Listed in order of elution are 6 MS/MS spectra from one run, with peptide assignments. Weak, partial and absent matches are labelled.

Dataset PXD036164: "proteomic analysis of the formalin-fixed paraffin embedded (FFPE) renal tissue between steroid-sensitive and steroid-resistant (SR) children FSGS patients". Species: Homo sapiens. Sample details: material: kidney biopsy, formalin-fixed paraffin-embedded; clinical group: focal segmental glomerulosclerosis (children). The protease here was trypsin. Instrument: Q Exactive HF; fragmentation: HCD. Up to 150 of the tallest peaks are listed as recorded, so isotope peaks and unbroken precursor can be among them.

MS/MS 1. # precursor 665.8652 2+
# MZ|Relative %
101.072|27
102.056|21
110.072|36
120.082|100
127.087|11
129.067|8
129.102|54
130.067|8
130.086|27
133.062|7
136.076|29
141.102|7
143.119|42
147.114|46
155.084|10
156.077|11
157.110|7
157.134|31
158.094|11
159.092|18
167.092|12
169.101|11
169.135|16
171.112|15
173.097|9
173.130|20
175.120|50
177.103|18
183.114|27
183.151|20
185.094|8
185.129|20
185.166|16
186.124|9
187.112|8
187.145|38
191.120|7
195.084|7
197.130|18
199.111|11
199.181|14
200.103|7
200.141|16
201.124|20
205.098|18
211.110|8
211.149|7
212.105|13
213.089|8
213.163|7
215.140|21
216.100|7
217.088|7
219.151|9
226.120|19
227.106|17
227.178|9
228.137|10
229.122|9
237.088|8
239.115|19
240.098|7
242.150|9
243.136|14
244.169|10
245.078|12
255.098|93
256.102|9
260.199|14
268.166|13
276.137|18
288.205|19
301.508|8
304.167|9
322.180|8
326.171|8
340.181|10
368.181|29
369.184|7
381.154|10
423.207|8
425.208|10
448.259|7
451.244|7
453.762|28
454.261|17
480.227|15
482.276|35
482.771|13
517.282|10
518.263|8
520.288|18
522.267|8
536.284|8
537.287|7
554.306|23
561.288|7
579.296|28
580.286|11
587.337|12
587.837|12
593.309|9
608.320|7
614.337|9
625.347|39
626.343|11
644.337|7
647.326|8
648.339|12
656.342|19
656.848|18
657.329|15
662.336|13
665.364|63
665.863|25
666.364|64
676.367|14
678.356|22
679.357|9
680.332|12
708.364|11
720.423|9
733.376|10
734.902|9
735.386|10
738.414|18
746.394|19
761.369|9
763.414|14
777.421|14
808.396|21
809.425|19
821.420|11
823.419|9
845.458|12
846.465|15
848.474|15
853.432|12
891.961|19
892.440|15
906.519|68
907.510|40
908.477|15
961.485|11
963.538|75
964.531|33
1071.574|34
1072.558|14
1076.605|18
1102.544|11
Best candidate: [+27.9949]-EPLGPALAHELR
Confidence: very likely
Mass error: +8.8 ppm | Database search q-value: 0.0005 | Protein: Methanethiol oxidase (SELENBP1, Q13228) | Taxon: Homo sapiens | Observed mass: 1329.716 Da
Fragment ions:
m/z 175.120: y1
m/z 288.205: y2
m/z 554.306: y4
m/z 625.347: y5
m/z 738.414: y6
m/z 906.519: y8
m/z 453.762: y8++
m/z 963.538: y9
m/z 482.276: y9++
m/z 1076.605: y10
m/z 587.337: y11++
m/z 255.098: b2
m/z 368.181: b3
m/z 425.208: b4
m/z 522.267: b5
m/z 777.421: b8
m/z 157.110: y1-H2O
m/z 158.094: y1-NH3
m/z 608.320: y5-NH3
m/z 720.423: y6-H2O
m/z 237.088: b2-H2O
m/z 227.106: a2
m/z 340.181: a3
m/z 665.863: p++
m/z 226.120: int(GPA)
m/z 268.166: int(PLG)
m/z 102.056: imm(E)
m/z 110.072: imm(H)
m/z 256.102: b2 isotope
m/z 369.184: b3 isotope
m/z 454.261: y8++ isotope
m/z 587.837: y11++ isotope

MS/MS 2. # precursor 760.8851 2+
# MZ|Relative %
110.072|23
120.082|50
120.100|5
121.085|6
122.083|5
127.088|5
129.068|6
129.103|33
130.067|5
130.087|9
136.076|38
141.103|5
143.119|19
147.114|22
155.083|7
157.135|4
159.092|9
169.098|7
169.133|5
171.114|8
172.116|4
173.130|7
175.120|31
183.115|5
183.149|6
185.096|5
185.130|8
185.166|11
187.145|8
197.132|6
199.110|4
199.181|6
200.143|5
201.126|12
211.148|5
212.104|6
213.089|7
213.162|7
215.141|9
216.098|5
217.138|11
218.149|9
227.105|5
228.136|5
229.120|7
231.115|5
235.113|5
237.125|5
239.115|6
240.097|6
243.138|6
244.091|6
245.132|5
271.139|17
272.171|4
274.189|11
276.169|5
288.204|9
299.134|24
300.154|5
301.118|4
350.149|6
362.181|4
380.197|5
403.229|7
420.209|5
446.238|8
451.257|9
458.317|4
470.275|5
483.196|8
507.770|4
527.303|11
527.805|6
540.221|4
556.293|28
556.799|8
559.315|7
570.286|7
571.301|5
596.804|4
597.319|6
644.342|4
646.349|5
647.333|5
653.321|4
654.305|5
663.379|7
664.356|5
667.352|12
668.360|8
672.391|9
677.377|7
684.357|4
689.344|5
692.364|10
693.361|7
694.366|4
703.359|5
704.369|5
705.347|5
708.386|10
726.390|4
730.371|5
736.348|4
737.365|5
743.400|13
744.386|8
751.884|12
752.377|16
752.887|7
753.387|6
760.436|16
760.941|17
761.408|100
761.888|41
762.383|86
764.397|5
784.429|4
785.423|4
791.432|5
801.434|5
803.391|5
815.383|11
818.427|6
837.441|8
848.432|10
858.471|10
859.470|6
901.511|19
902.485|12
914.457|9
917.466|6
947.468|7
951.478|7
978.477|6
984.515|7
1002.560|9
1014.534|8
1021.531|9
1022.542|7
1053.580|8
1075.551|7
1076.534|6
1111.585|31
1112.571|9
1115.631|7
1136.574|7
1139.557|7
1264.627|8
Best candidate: QQQDYWLID[+57.0215]VR
Confidence: likely
Observed mass: 1519.756 Da
Fragment ions:
m/z 175.120: y1
m/z 274.189: y2
m/z 446.238: y3
m/z 559.315: y4
m/z 672.391: y5
m/z 858.471: y6
m/z 1021.531: y7
m/z 1136.574: y8
m/z 1264.627: y9
m/z 239.115: b2-H2O
m/z 240.097: b2-NH3
m/z 751.884: p-H2O++
m/z 752.377: p-NH3++
m/z 136.076: imm(Y)
m/z 159.092: imm(W)
m/z 859.470: y6 isotope
m/z 1022.542: y7 isotope

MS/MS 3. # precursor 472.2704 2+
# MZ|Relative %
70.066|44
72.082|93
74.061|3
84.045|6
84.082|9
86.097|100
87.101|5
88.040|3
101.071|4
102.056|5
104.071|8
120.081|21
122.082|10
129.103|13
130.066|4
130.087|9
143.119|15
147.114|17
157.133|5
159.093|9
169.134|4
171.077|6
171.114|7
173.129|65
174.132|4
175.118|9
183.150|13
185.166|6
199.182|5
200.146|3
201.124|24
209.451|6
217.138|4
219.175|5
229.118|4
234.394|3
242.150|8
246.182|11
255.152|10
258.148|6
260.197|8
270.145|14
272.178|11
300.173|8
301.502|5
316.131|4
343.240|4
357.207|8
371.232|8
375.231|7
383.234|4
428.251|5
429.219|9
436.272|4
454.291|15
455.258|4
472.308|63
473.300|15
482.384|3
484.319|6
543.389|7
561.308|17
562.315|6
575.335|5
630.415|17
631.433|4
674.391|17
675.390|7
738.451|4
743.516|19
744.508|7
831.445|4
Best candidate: [+27.9949]-AAVLWEVK
Confidence: very likely
Mass error: +9.3 ppm | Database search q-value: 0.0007 | Protein: All-trans-retinol dehydrogenase [NAD(+)] ADH1B (ADH1B, P00325) | Taxon: Homo sapiens | Observed mass: 942.526 Da
Fragment ions:
m/z 147.114: y1
m/z 246.182: y2
m/z 375.231: y3
m/z 561.308: y4
m/z 674.391: y5
m/z 171.077: b2
m/z 270.145: b3
m/z 383.234: b4
m/z 129.103: y1-H2O
m/z 130.087: y1-NH3
m/z 357.207: y3-H2O
m/z 242.150: a3
m/z 429.219: int(LWE)
m/z 72.082: imm(V)
m/z 84.045: imm(E-H2O)
m/z 84.082: imm(K-NH3)
m/z 86.097: imm(L/I)
m/z 102.056: imm(E)
m/z 159.093: imm(W)
m/z 87.101: imm(L/I) isotope
m/z 562.315: y4 isotope
m/z 675.390: y5 isotope

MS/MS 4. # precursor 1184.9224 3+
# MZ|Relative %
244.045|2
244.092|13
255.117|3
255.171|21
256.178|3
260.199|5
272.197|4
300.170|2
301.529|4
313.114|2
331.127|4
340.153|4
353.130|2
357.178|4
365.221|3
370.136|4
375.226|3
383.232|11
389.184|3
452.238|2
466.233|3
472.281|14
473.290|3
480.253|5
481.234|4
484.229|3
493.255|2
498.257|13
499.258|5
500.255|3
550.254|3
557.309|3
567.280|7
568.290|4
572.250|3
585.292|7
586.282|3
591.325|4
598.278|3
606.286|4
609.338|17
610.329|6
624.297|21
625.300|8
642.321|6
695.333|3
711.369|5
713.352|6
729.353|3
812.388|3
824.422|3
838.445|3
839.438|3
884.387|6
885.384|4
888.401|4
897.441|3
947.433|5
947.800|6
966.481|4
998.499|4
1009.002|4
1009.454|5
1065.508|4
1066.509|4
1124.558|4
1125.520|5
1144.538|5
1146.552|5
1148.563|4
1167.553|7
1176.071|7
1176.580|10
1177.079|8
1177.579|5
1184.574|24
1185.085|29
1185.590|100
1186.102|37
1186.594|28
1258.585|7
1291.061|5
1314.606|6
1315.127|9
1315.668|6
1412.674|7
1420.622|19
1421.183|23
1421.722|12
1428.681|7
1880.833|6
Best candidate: [+27.9949]-LLQDSGAPDGTLNIIHGQHEAVNFIC[+57.0215]DHPDIK
Confidence: very likely
Mass error: +9.9 ppm | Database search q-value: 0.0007 | Protein: Methylmalonate-semialdehyde/malonate-semialdehyde dehydrogenase [acylating], mitochondrial (ALDH6A1, Q02252) | Taxon: Homo sapiens | Observed mass: 3551.745 Da
Fragment ions:
m/z 260.199: y2
m/z 375.226: y3
m/z 472.281: y4
m/z 609.338: y5
m/z 884.387: y7
m/z 1144.538: y9
m/z 1258.585: y10
m/z 1428.681: y12
m/z 1065.508: y18++
m/z 255.171: b2
m/z 383.232: b3
m/z 498.257: b4
m/z 585.292: b5
m/z 642.321: b6
m/z 713.352: b7
m/z 998.499: b19++
m/z 591.325: y5-H2O
m/z 365.221: b3-H2O
m/z 480.253: b4-H2O
m/z 481.234: b4-NH3
m/z 567.280: b5-H2O
m/z 624.297: b6-H2O
m/z 695.333: b7-H2O
m/z 244.092: int(QD)
m/z 313.114: int(QDS-H2O)
m/z 331.127: int(QDS)
m/z 357.178: int(LQD)
m/z 499.258: b4 isotope
m/z 625.300: b6-H2O isotope
m/z 885.384: y7 isotope

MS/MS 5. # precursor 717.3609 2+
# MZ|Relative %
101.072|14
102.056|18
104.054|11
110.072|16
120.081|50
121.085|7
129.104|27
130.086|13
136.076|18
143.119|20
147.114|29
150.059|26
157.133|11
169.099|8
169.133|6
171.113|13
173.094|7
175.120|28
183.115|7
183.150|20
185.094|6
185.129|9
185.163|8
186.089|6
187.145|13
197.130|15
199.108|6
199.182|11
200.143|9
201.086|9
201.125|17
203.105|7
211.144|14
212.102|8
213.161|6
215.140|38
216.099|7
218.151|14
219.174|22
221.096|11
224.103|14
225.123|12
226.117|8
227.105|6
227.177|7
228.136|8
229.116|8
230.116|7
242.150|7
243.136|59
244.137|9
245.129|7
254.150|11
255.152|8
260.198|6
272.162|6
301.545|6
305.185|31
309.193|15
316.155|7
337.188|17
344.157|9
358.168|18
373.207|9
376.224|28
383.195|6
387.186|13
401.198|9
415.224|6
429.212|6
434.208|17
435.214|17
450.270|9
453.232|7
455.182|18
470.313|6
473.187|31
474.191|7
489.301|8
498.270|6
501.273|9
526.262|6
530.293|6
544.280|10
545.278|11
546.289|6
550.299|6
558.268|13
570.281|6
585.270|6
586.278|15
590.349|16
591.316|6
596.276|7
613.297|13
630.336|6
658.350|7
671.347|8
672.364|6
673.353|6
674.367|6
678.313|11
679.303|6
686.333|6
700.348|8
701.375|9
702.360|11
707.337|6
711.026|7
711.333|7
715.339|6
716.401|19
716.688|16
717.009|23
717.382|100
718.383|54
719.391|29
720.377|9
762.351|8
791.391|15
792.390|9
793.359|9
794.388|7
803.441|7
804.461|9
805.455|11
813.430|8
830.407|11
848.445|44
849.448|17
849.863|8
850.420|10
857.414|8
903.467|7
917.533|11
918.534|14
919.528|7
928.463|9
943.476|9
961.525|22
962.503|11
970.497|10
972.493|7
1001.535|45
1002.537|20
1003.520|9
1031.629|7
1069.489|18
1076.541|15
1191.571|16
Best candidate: [+27.9949]-TIDDLEETLASAK
Confidence: very likely
Mass error: +9.7 ppm | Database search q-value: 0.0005 | Observed mass: 1432.707 Da
Fragment ions:
m/z 147.114: y1
m/z 218.151: y2
m/z 305.185: y3
m/z 376.224: y4
m/z 489.301: y5
m/z 590.349: y6
m/z 848.445: y8
m/z 961.525: y9
m/z 1076.541: y10
m/z 1191.571: y11
m/z 243.136: b2
m/z 358.168: b3
m/z 473.187: b4
m/z 586.278: b5
m/z 129.104: y1-H2O
m/z 130.086: y1-NH3
m/z 201.125: y2-NH3
m/z 701.375: y7-H2O
m/z 702.360: y7-NH3
m/z 225.123: b2-H2O
m/z 455.182: b4-H2O
m/z 102.056: a1
m/z 215.140: a2
m/z 212.102: int(ASA-H2O)
m/z 230.116: int(ASA)
m/z 254.150: int(LAS-H2O)
m/z 272.162: int(LAS)
m/z 415.224: int(ETLA)
m/z 244.137: b2 isotope
m/z 474.191: b4 isotope
m/z 849.448: y8 isotope

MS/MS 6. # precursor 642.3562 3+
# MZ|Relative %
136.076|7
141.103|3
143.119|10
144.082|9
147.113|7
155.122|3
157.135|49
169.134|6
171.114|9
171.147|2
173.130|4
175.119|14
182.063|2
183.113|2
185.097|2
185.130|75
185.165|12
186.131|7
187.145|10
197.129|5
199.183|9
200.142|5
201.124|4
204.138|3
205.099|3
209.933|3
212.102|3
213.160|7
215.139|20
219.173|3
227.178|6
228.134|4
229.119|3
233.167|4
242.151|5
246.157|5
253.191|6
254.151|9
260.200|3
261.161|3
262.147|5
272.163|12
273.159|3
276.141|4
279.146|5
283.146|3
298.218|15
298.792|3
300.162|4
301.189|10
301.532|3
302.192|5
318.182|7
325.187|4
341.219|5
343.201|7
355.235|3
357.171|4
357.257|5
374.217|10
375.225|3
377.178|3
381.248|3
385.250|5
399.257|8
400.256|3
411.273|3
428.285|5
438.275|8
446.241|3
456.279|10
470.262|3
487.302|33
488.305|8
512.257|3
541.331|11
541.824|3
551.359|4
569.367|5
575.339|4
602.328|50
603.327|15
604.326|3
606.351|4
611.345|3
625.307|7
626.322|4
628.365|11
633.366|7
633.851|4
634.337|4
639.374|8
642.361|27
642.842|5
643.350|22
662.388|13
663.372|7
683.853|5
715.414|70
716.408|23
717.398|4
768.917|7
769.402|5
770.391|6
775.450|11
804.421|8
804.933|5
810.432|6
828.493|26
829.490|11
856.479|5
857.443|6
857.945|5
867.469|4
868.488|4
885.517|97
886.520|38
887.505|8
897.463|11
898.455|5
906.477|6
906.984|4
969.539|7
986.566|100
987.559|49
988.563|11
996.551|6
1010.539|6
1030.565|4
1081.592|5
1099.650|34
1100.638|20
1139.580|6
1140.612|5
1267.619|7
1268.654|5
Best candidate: LGFAGLVQEISFGTTK[+14.0157]DK
Confidence: long shot
Not ruled out: LGFAGLVQEISFGTTKD[+14.0157]K (long shot)
Too few site-determining ions to place the modification firmly.
Observed mass: 1924.047 Da
Fragment ions, taking the likeliest candidate:
m/z 147.113: y1
m/z 606.351: y5
m/z 663.372: y6
m/z 810.432: y7
m/z 897.463: y8
m/z 1010.539: y9
m/z 1139.580: y10
m/z 634.337: y11++
m/z 683.853: y12++
m/z 768.917: y14++
m/z 804.421: y15++
m/z 906.477: y17++
m/z 171.114: b2
m/z 318.182: b3
m/z 446.241: b5
m/z 898.455: b9-NH3
m/z 143.119: a2
m/z 906.984: y17++ isotope